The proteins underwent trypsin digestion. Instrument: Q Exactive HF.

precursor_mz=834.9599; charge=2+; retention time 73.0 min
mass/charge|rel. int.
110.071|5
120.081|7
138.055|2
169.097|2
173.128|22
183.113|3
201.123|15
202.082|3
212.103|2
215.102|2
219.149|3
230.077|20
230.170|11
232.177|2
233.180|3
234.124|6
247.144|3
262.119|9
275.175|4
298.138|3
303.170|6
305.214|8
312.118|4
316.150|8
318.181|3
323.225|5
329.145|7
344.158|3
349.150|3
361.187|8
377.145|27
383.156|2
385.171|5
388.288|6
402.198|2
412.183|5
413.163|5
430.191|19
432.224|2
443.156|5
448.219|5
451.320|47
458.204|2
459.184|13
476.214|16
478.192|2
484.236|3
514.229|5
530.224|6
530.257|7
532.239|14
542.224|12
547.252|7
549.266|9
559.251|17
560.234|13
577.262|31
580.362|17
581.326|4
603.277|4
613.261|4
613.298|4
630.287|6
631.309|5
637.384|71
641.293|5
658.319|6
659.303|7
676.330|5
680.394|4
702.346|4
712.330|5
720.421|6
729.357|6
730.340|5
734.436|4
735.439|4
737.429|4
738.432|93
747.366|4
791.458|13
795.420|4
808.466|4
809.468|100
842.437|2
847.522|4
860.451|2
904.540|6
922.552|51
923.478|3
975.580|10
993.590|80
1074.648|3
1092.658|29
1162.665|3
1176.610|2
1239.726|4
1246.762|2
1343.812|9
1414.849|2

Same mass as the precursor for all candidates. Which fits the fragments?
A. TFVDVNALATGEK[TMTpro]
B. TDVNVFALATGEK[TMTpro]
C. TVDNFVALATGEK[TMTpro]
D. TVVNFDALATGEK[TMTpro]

Final answer: C, TVDNFVALATGEK[TMTpro]. How many b and y ions match? 10 for A, 13 for B, 16 for C and 11 for D.

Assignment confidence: 99%
Peak labels:
809.47  y5
738.43  y4
993.59  y7
637.38  y3
922.55  y6
451.32  y1
577.26  b5
1092.66  y8
377.15  int DNF
173.13  a2
230.08  int DN
430.19  b4
559.25  b5-H2O
580.36  y2
476.21  int VDNF
201.12  b2
560.23  b5-NH3
791.46  y5-H2O
975.58  y7-H2O
262.12  int NF
549.27  a5
316.15  b3
305.21  whole tag
361.19  int NFV
120.08  immonium F
329.15  int VDN
659.30  b6-NH3
658.32  b6-H2O
234.12  int NF-CO
729.36  b7-H2O
720.42  y4-H2O
904.54  y6-H2O
730.34  b7-NH3
676.33  b6
413.16  b4-NH3
412.18  b4-H2O
1239.73  y9
747.37  b7
1074.65  y8-H2O
202.08  int DN-CO
318.18  int FVA
247.14  int FV
298.14  b3-H2O
219.15  int FV-CO
183.11  b2-H2O
432.22  int NFVA
402.20  a4
860.45  b8
842.44  b8-H2O
215.10  int VD